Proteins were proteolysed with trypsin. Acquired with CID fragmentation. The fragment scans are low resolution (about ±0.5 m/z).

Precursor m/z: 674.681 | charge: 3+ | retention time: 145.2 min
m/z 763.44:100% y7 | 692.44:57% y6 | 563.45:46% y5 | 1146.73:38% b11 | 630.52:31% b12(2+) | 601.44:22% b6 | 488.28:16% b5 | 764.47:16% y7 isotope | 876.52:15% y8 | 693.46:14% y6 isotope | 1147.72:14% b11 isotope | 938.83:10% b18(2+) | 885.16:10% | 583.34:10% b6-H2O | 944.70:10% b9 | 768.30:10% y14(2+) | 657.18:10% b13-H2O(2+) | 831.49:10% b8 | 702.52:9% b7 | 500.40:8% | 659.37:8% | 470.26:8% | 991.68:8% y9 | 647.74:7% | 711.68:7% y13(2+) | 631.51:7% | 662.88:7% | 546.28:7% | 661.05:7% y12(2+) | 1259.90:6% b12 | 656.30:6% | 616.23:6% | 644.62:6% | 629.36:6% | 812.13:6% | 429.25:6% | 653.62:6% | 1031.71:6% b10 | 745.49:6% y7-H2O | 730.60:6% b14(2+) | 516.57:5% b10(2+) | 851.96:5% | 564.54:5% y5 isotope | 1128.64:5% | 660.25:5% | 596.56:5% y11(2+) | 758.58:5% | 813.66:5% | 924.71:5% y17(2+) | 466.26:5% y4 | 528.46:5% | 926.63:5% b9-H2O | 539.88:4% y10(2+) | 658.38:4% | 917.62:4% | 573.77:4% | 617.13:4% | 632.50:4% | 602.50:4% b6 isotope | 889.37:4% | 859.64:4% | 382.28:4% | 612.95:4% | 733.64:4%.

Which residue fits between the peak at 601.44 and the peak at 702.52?
A gap of 101.08 fits threonine (T), residue mass 101.05.

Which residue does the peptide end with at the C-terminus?
That is lysine (K).

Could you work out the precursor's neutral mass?
That works out to 2021.021 Da: (m/z − 1.00728) × 3.

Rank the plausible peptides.
SSVDVLTELSDIAEPYGVK
Confidence: 99%

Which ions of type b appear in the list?
b5, b6, b7, b8, b9, b10, b11, b12, b14 and b18.

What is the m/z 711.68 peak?
m/z 711.68 = y13(2+); the last 13 residues (TELSDIAEPYGVK), charge 2+.

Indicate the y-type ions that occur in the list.
y4, y5, y6, y7, y8, y9, y10, y11, y12, y13, y14 and y17.

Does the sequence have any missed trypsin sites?
Zero missed sites.